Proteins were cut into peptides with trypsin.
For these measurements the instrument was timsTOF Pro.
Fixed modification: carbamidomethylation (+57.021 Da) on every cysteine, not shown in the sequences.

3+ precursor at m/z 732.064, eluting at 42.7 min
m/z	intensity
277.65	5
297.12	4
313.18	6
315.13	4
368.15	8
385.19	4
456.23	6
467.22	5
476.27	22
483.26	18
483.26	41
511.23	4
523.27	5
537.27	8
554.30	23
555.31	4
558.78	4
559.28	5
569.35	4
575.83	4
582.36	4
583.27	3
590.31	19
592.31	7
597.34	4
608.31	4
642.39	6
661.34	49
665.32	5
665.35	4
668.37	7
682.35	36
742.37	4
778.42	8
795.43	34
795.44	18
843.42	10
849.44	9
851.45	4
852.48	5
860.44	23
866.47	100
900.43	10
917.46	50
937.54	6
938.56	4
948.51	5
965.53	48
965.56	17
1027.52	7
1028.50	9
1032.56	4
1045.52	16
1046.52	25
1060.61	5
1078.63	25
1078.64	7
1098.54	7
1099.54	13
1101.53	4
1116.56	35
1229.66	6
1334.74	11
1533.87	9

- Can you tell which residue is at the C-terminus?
  R (arginine).

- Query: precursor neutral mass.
  The value is 2193.170 Da, the product of (m/z − 1.00728) and 3.

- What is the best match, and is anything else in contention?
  {"PTANVAQIAVLAQGQAANGLMR": "99%"}

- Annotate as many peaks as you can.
    866.47 b9
  917.46 y9
  661.34 y6
  965.53 b10
  682.35 b7
  1116.56 y11
  1078.63 b11
  860.44 y8
  554.30 b6
  476.27 y4
  590.31 y5
  483.26 b5
  795.44 b8
  1045.52 y10
  1099.54 y11-NH3
  1334.74 b14
  843.42 y8-NH3
  900.43 y9-NH3
  1533.87 b16
  849.44 b9-NH3
  1028.50 y10-NH3
  537.27 b6-NH3
  778.42 b8-NH3
  1229.66 y12
  948.51 b10-NH3
  1060.61 b11-H2O
  665.32 b7-NH3
  523.27 y10^2
  559.28 y11^2 iso1
  558.78 y11^2

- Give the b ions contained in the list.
  b5, b6, b7, b8, b9, b10, b11, b14 and b16.

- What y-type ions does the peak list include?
  y4, y5, y6, y8, y9, y10, y11 and y12.

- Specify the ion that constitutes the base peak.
  m/z 866.47 is labelled b9, which refers to the first 9 residues (PTANVAQIA), charge 1+.

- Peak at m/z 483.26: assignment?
  Ion: b5. m/z: 483.26. Corresponds to the first 5 residues (PTANV), charge 1+.